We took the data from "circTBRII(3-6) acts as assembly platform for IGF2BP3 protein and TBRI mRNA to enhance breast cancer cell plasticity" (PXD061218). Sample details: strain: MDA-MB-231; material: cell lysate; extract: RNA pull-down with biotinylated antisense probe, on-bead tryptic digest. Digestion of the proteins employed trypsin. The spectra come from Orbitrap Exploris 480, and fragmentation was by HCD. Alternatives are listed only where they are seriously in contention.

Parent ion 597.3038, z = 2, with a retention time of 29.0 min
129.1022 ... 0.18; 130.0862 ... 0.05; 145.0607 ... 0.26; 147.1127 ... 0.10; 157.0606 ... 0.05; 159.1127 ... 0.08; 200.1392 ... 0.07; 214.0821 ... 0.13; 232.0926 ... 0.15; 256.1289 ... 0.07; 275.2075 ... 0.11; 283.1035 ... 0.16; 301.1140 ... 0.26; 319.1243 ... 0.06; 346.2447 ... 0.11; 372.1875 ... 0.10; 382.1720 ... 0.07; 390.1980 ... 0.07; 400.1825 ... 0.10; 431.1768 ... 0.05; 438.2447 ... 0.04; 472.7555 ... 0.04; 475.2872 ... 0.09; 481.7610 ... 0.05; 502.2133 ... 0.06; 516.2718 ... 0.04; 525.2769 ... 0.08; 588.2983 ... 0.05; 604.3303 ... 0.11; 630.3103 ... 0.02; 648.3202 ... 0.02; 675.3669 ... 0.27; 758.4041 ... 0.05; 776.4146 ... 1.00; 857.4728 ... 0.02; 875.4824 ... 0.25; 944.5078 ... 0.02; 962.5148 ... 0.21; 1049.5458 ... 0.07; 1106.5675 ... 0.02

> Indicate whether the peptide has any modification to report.
No.

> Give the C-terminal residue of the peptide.
The residue is lysine (K).

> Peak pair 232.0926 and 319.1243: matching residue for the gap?
The interval measures 87.0317 and matches serine (S), residue mass 87.0320.

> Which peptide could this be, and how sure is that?
SGSSVTAEEAKK
Estimated confidence: 99%

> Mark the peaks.
y1-H2O at 129.1022 | y1-NH3 at 130.0862 | b2 at 145.0607 | y1 at 147.1127 | internal-AK at 200.1392 | b3-H2O at 214.0821 | b3 at 232.0926 | y2 at 275.2075 | b4-H2O at 301.1140 | b4 at 319.1243 | y3 at 346.2447 | b5-H2O at 400.1825 | internal-TAEE at 431.1768 | y8++ at 438.2447 | y9-H2O++ at 472.7555 | y4 at 475.2872 | y9++ at 481.7610 | y10-H2O++ at 516.2718 | y10++ at 525.2769 | precursor-H2O++ at 588.2983 | y5 at 604.3303 | y6 at 675.3669 | y7-H2O at 758.4041 | y7 at 776.4146 | y8-H2O at 857.4728 | y8 at 875.4824 | y9-H2O at 944.5078 | y9 at 962.5148 | y10 at 1049.5458 | y11 at 1106.5675